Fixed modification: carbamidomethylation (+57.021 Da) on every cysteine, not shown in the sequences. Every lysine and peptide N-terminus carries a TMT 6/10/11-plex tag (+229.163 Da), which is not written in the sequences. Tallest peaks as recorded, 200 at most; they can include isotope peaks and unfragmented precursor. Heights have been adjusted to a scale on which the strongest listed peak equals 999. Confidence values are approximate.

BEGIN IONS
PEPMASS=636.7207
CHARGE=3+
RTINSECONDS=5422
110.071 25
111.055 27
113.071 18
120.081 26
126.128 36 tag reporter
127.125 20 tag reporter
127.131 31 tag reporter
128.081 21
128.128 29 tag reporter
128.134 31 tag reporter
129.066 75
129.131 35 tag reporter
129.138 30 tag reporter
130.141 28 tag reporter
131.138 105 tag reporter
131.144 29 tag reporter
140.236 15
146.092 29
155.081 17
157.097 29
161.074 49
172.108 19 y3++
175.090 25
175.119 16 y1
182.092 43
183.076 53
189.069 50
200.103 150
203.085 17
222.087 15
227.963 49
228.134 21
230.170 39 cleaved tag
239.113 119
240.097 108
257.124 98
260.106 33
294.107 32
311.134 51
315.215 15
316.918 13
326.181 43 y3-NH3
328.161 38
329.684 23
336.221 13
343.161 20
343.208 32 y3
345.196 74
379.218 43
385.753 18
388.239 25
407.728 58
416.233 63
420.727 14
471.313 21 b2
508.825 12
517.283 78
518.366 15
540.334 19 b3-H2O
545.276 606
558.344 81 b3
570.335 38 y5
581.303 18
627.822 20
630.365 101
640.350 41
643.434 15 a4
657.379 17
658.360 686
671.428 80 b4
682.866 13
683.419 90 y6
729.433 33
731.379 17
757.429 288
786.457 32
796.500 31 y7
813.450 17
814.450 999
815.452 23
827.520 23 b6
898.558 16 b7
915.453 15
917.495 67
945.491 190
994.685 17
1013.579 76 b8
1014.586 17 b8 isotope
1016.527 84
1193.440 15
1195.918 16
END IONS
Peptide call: LQSIVGADVLINLPAR
Confidence: good
Not ruled out: nothing close
Mods: only the fixed ones | Precursor mass error: -0.2 ppm | Precursor neutral mass: 1907.140 Da | Residues whose order the peaks leave open: L1-Q2, V5-G6, N12-L13, P14-A15

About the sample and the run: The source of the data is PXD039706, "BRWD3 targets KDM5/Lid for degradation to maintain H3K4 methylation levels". The sample under study is from Drosophila melanogaster. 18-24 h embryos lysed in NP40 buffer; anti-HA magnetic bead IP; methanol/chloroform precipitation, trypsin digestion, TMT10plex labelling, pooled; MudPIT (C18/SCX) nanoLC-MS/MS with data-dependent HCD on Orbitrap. Sample details: material: embryos; time: 18-24 h after egg laying; extract: anti-HA immunoprecipitation; mixed conditions: BRWD3-HA IP and Oregon-R control IP, 3 replicates each. Protease used: trypsin. Acquired on Orbitrap Fusion with HCD.